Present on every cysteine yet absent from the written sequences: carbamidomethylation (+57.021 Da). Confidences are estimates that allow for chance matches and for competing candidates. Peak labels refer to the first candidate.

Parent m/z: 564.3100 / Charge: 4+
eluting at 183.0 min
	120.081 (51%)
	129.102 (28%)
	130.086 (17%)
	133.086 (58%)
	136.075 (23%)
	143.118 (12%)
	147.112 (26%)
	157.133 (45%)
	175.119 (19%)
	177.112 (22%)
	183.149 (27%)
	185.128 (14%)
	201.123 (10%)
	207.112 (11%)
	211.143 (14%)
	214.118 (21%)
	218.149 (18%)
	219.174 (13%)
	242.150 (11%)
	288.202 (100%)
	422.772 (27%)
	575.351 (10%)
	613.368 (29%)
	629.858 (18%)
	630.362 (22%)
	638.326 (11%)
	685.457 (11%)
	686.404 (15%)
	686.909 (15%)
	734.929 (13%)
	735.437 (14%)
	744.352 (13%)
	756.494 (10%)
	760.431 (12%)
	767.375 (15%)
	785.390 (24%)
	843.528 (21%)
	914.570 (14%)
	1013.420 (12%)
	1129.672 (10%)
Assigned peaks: 147.112 -> y1 +K; 218.149 -> y2 +A; 575.351 -> y5 +PFL; 422.772 -> y7^2 +LR; 1129.672 -> y10 +GLD; 629.858 -> y11^2 +E; 686.404 -> y12^2 +L; 734.929 -> y13^2 +P; 638.326 -> b6; 785.390 -> b7 +F; 129.102 -> y1-18; 130.086 -> y1-17; 201.123 -> y2-17; 767.375 -> b7-18; 120.081 -> Imm-F; 630.362 -> y11^2 13C; 686.909 -> y12^2 13C; 735.437 -> y13^2 13C
Candidate: INSHVSFPLEGLDLRPFLAK with an M+1 precursor
Certainty: 90%
PTMs: none
Formula: C105H165N27O28
Cleavages seen: 9 of 19
Measured neutral mass: 2253.211 Da (M+1 peak)

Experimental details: Sampled organism(s): Homo sapiens. Conditions of this sample: run type: fraction series; strain: HEK293; material: cells; dose: 250 µg peptide; fraction: 06. The proteins had been digested by trypsin. Fragmentation = HCD.